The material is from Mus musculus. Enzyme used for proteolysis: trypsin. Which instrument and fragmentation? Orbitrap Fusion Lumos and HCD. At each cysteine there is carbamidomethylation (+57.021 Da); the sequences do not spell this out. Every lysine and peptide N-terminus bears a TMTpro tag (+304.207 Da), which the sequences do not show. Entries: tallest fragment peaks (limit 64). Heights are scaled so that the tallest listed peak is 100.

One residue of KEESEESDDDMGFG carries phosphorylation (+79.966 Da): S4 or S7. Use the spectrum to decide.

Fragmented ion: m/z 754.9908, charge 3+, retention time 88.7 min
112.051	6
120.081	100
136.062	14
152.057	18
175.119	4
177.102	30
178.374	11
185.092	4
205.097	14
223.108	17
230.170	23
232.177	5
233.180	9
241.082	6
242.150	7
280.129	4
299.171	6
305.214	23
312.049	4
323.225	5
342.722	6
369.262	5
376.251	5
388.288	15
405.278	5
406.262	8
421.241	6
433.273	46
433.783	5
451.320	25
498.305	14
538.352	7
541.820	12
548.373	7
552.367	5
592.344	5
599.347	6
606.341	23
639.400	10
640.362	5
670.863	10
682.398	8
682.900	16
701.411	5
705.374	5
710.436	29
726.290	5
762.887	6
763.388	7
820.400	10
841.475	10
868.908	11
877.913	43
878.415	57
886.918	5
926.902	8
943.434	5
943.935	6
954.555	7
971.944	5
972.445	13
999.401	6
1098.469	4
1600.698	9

The location is S7: KEESEES(+79.97)DDDMGFG. Ion evidence (b4^2+ at 541.820, b5^2+ at 606.341 and b6^2+ at 670.863) fits S7, not S4.

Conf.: confident, 99%
Fragment matches:
y2 223.108
y3 280.129
b1^2+ 369.262
b2^2+ 433.783
b3^2+ 498.305
b4^2+ 541.820
b5^2+ 606.341
b6^2+ 670.863
b10^2+ 926.902
y2-H2O 205.097
b7-H3PO4^2+ 705.374
b8-H3PO4^2+ 762.887
b9-H3PO4^2+ 820.400
b10-H3PO4^2+ 877.913
b11-H3PO4^2+ 943.434
b12-H3PO4^2+ 971.944
F immonium 120.081
intact tag 305.214
b8-H3PO4^2+ iso1 763.388
b10-H3PO4^2+ iso1 878.415
b11-H3PO4^2+ iso1 943.935